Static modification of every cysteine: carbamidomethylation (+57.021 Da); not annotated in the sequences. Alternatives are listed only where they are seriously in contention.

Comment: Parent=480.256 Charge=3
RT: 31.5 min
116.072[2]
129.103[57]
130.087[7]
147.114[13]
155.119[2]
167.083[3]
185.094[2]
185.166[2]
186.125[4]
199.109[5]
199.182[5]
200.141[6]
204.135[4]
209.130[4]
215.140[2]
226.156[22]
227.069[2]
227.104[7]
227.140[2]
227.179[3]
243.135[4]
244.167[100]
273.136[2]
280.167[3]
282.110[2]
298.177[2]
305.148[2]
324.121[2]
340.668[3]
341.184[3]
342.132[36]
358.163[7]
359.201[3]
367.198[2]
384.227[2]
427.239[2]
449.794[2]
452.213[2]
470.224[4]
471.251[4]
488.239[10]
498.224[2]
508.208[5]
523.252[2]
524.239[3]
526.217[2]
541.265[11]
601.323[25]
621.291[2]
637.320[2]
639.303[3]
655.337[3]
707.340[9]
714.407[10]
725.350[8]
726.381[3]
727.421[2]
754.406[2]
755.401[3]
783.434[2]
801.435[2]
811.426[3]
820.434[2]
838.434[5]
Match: AKPEDPSLLEDPK (confident)
Modified residues: none
Share of listed intensity explained: 86%
Bond coverage: 8 of 12
Precursor neutral mass: 1437.746 Da
Residues the ladder does not order: A1-K2, P3-D5, E10-D11
Explained peaks: 129.103 y1-H2O | 130.087 y1-NH3 | 147.114 y1 | 167.083 int. PS-H2O | 185.094 int. PS | 199.109 int. PE-CO | 199.182 int. LL-CO | 200.141 b2 | 215.140 int. LE-CO | 226.156 y2-H2O | 227.104 int. PE | 227.140 y2-NH3 | 227.179 int. LL | 243.135 int. LE | 244.167 y2 | 280.167 b3-NH3 | 298.177 int. PSL | 324.121 int. PED-H2O | 341.184 y3-H2O | 342.132 int. PED | 358.163 int. LED | 470.224 y4-H2O | 471.251 int. LLED | 488.239 y4 | 523.252 b5-H2O | 524.239 b5-NH3 | 526.217 int. PEDPS | 541.265 b5 | 601.323 y5 | 621.291 b6-NH3 | 639.303 int. PEDPSL | 655.337 int. PSLLED | 707.340 b7-H2O | 714.407 y6 | 725.350 b7 | 783.434 y7-H2O | 801.435 y7 | 838.434 b8

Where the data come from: organism=Homo sapiens. Which fragmentation method? HCD.